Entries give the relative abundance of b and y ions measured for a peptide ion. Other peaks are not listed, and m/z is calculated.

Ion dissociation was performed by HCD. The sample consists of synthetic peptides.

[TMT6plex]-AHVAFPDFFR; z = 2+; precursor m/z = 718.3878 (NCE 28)
• 175.119|24 = y1+
• 301.207|36 = b1+
• 322.187|5 = y2+
• 438.266|36 = b2+
• 469.256|100 = y3+
• 484.264|7 = b7++
• 537.335|36 = b3+
• 568.288|16 = y9++
• 608.372|25 = b4+
• 681.336|15 = y5+
• 755.440|40 = b5+
• 828.404|8 = y6+
• 899.441|46 = y7+
• 967.520|63 = b7+
• 998.509|27 = y8+
• 1135.568|35 = y9+
• 1261.657|8 = b9+

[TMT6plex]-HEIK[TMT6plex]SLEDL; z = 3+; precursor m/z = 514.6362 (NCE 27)
• 132.102|22 = y1+
• 247.129|40 = y2+
• 248.639|4 = b2++
• 305.182|7 = b3++
• 367.229|7 = b1+
• 376.171|10 = y3+
• 483.810|63 = b4++
• 489.255|1 = y4+
• 496.272|10 = b2+
• 527.326|34 = b5++
• 576.288|3 = y5+
• 583.869|64 = b6++
• 648.390|100 = b7++
• 705.903|81 = b8++
• 933.545|3 = y6+

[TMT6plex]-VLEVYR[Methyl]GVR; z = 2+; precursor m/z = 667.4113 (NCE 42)
• 175.119|66 = y1+
• 274.187|7 = y2+
• 329.239|100 = b1+
• 331.209|27 = y3+
• 382.232|6 = y6++
• 442.323|39 = b2+
• 501.326|3 = y4+
• 502.311|9 = b6++
• 503.296|6 = y8++
• 530.821|4 = b7++
• 571.365|97 = b3+
• 580.355|7 = b8++
• 670.434|72 = b4+
• 763.457|9 = y6+
• 833.497|30 = b5+
• 892.500|5 = y7+
• 1005.584|14 = y8+

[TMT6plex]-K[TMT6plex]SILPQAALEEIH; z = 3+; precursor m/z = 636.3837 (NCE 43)
• 156.077|100 = y1+
• 269.161|10 = y2+
• 294.218|4 = b1++
• 337.734|18 = b2++
• 394.276|29 = b3++
• 398.203|2 = y3+
• 450.818|46 = b4++
• 499.344|5 = b5++
• 563.373|35 = b6++
• 587.428|6 = b1+
• 598.892|26 = b7++
• 634.411|14 = b8++
• 674.460|7 = b2+
• 787.544|8 = b3+
• 900.628|10 = b4+
• 1125.740|1 = b6+

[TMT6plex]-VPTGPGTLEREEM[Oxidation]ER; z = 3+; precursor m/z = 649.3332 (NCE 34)
• 175.119|34 = y1+
• 304.162|5 = y2+
• 329.239|100 = b1+
• 426.291|1 = b2+
• 433.195|9 = y6++
• 451.197|4 = y3+
• 527.339|5 = b3+
• 580.240|3 = y4+
• 584.361|22 = b4+
• 619.359|7 = b10++
• 681.820|1 = y11++
• 683.880|6 = b11++
• 709.282|3 = y5+
• 710.330|2 = y12++
• 738.435|4 = b6+
• 748.401|15 = b12++
• 760.854|2 = y13++
• 809.380|52 = y14++
• 821.919|4 = b13++
• 839.482|5 = b7+
• 886.440|6 = b14++
• 1081.609|2 = b9+

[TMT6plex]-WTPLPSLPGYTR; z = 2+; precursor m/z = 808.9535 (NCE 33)
• 175.119|20 = y1+
• 276.167|3 = y2+
• 416.250|82 = b1+
• 445.740|3 = y8++
• 517.297|100 = b2+
• 593.304|20 = y5+
• 601.332|4 = y11++
• 706.388|3 = y6+
• 727.434|30 = b4+
• 793.420|3 = y7+
• 890.473|31 = y8+
• 911.519|7 = b6+
• 1003.557|3 = y9+
• 1024.603|15 = b7+
• 1100.610|69 = y10+
• 1178.677|1 = b9+
• 1201.658|28 = y11+
• 1341.740|1 = b10+
• 1442.788|2 = b11+

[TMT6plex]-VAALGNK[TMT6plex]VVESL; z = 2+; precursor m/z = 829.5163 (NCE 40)
• 132.102|3 = y1+
• 219.134|4 = y2+
• 329.239|100 = b1+
• 400.276|90 = b2+
• 471.313|92 = b3+
• 556.863|82 = b7++
• 584.397|37 = b4+
• 606.397|50 = b8++
• 641.418|15 = b5+
• 655.932|25 = b9++
• 720.453|22 = b10++
• 755.461|19 = b6+
• 763.969|4 = b11++
• 903.571|6 = y6+
• 1017.614|4 = y7+
• 1074.636|14 = y8+
• 1187.720|6 = y9+
• 1258.757|5 = y10+
• 1329.794|8 = y11+

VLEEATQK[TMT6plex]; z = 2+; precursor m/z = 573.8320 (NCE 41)
• 213.160|54 = b2+
• 342.202|9 = b3+
• 376.276|100 = y1+
• 504.334|63 = y2+
• 605.382|78 = y3+
• 676.419|41 = y4+
• 805.462|24 = y5+
• 934.504|24 = y6+

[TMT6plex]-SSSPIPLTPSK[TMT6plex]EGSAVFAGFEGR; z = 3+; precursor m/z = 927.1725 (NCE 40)
• 175.119|26 = y1+
• 181.095|2 = y3++
• 232.140|41 = y2+
• 283.140|3 = y5++
• 317.202|29 = b1+
• 361.183|4 = y3+
• 404.234|38 = b2+
• 491.266|100 = b3+
• 508.251|5 = y4+
• 565.273|14 = y5+
• 588.319|13 = b4+
• 636.310|13 = y6+
• 701.403|100 = b5+
• 777.469|3 = b11++
• 783.378|16 = y7+
• 792.423|4 = y13++
• 798.456|7 = b6+
• 835.939|4 = y14++
• 841.990|2 = b12++
• 870.501|3 = b13++
• 882.447|9 = y8+
• 884.465|35 = y15++
• 911.540|13 = b7+
• 914.017|3 = b14++
• 934.989|9 = y16++
• 949.535|6 = b15++
• 953.484|9 = y9+
• 991.531|3 = y17++
• 1012.588|11 = b8+
• 1040.057|20 = y18++
• 1072.604|2 = b17++
• 1097.537|31 = y11+
• 1226.580|13 = y12+
• 1670.870|3 = y14+
• 1767.923|11 = y15+

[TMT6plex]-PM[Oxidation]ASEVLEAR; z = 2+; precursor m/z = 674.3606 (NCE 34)
• 175.119|32 = y1+
• 246.156|100 = y2+
• 375.199|2 = y3+
• 474.258|2 = b2+
• 488.283|2 = y4+
• 545.295|3 = b3+
• 587.351|9 = y5+
• 632.328|2 = b4+
• 716.394|3 = y6+
• 761.370|9 = b5+
• 803.426|4 = y7+
• 860.439|8 = b6+
• 874.463|6 = y8+
• 973.523|4 = b7+
• 1102.565|8 = b8+

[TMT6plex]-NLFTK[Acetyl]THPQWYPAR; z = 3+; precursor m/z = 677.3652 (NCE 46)
• 175.119|64 = y1+
• 246.156|4 = y2+
• 343.209|46 = y3+
• 344.213|100 = b1+
• 457.297|79 = b2+
• 488.787|2 = b6++
• 506.272|22 = y4+
• 557.316|2 = b7++
• 604.366|54 = b3+
• 669.872|3 = b9++
• 692.352|23 = y5+
• 705.413|32 = b4+
• 820.410|9 = y6+
• 875.519|12 = b5+
• 917.463|34 = y7+
• 976.567|6 = b6+
• 1054.522|2 = y8+
• 1155.569|2 = y9+

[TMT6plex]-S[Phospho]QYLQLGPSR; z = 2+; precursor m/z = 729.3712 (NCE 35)
• 175.119|81 = y1+
• 359.204|33 = y3+
• 397.169|51 = b1+
• 416.225|100 = y4+
• 529.309|56 = y5+
• 657.368|52 = y6+
• 688.290|33 = b3+
• 770.452|46 = y7+
• 801.375|24 = b4+
• 929.433|38 = b5+
• 933.515|48 = y8+
• 1061.574|56 = y9+
• 1099.539|10 = b7+

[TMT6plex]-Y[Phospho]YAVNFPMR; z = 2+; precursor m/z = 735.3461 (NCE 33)
• 175.119|100 = y1+
• 306.159|7 = y2+
• 403.212|95 = y3+
• 473.200|61 = b1+
• 550.281|63 = y4+
• 636.263|23 = b2+
• 664.324|43 = y5+
• 707.300|62 = b3+
• 763.392|22 = y6+
• 806.369|61 = b4+
• 834.429|22 = y7+
• 920.412|98 = b5+
• 997.492|31 = y8+
• 1067.480|72 = b6+
• 1295.573|17 = b8+

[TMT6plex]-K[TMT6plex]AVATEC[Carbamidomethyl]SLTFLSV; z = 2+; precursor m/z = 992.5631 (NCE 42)
• 118.086|3 = y1+
• 205.118|13 = y2+
• 587.428|32 = b1+
• 609.849|100 = b7++
• 653.365|75 = b8++
• 658.465|26 = b2+
• 709.908|10 = b9++
• 757.534|26 = b3+
• 760.431|4 = b10++
• 828.571|22 = b4+
• 929.618|12 = b5+
• 1058.661|15 = b6+
• 1218.692|7 = b7+
• 1305.724|6 = b8+
• 1418.808|1 = b9+